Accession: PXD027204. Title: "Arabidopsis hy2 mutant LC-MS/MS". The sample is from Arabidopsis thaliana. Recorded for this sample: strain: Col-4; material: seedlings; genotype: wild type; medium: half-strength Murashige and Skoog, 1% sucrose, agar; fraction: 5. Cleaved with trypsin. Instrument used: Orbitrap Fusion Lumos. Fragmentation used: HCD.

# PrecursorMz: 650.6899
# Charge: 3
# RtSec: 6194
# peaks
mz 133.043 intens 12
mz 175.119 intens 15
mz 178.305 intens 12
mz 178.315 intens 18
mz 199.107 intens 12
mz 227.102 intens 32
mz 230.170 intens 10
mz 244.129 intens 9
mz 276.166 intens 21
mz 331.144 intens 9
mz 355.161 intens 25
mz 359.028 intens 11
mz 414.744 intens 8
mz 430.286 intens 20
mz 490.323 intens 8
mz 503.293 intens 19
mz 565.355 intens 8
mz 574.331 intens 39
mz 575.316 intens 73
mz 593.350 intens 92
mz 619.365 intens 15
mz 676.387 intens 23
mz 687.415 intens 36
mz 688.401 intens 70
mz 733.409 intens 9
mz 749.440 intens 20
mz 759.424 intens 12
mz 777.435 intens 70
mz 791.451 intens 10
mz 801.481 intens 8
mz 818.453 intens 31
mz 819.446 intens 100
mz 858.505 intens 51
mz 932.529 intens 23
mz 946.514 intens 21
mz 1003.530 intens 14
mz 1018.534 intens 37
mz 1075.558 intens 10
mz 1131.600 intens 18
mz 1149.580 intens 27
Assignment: [TMT6plex]-SLYPELC[Carbamidomethyl]GILGLETR (99%)
Formula: C84[13C]4H145N20[15N]O26S
Theoretical neutral mass: 1949.0495 Da
Mass error: -0.8 ppm
Matched intensity: 60%
Backbone bonds with an ion: 10 of 14
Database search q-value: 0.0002
Neutral mass: 1949.048 Da
Residues whose order the peaks leave open: S1-L2, P4-E5, G11-E13
Assignments: {"Imm-C(cam)": 133.043, "y1": 175.119, "internal PE-CO": 199.107, "internal PE": 227.102, "whole tag": 230.170, "y2": 276.166, "internal LC[Carbamidomethyl]G": 331.144, "b2": 430.286, "a3": 565.355, "y5": 575.316, "b3": 593.350, "y6": 688.401, "a5": 791.451, "y7": 801.481, "b5": 819.446, "y8": 858.505, "b6": 932.529, "y9": 1018.534, "b8": 1149.580}